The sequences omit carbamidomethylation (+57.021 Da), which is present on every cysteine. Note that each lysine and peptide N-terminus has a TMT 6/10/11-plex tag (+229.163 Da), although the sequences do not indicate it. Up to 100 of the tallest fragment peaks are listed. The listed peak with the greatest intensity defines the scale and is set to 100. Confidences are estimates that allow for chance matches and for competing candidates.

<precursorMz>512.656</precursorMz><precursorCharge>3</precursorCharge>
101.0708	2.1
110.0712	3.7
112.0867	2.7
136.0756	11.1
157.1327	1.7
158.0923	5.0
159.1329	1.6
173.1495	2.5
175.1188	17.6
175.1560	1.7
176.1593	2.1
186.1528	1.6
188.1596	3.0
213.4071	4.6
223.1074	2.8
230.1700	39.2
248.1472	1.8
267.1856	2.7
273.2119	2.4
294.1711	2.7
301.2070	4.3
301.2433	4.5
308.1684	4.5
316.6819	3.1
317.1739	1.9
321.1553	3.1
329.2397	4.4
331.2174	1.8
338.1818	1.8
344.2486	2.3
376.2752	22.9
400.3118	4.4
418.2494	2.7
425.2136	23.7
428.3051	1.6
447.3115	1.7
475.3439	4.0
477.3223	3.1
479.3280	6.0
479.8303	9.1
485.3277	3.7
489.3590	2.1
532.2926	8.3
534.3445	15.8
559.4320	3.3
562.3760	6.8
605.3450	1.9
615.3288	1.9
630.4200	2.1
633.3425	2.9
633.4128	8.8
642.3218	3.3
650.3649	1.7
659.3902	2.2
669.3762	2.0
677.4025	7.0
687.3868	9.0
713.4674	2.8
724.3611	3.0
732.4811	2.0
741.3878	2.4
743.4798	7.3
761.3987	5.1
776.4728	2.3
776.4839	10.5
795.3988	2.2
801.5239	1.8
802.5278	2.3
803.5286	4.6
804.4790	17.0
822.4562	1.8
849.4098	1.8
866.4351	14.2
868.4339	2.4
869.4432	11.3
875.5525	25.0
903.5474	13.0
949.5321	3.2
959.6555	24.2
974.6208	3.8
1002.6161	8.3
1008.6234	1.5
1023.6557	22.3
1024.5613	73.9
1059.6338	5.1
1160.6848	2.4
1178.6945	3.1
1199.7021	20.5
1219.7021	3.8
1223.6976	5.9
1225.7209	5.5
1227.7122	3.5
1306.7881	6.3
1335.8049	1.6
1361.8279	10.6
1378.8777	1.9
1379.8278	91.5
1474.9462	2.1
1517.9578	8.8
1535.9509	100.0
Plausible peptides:
  VGSFLAVGTVK (90%)
Mods: only the fixed ones; Calculated mass: 1534.9489 Da; Share of listed intensity explained: 30%; Bond coverage: 5 of 10; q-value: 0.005; Precursor neutral mass: 1534.946 Da
Explained peaks: {"tag ion": 230.1700, "a1": 301.2433, "b1": 329.2397, "y1": 376.2752, "y2": 475.3439, "y4": 633.4128, "y5": 732.4811, "a6": 776.4839, "b6": 804.4790, "a7": 875.5525, "b7": 903.5474, "b10": 1160.6848, "p": 1535.9509}

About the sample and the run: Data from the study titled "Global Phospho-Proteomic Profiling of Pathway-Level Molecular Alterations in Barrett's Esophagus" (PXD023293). Species sampled: Homo sapiens. Recorded for this sample: material: esophageal biopsy; multiplexed: Barrett's esophagus, paired adjacent normal and non-Barrett's control biopsies. Proteins were digested with trypsin. Spectra from Q Exactive HF-X. The peak lists were processed by MaxQuant, which moves fragments of known charge to their 1+ m/z.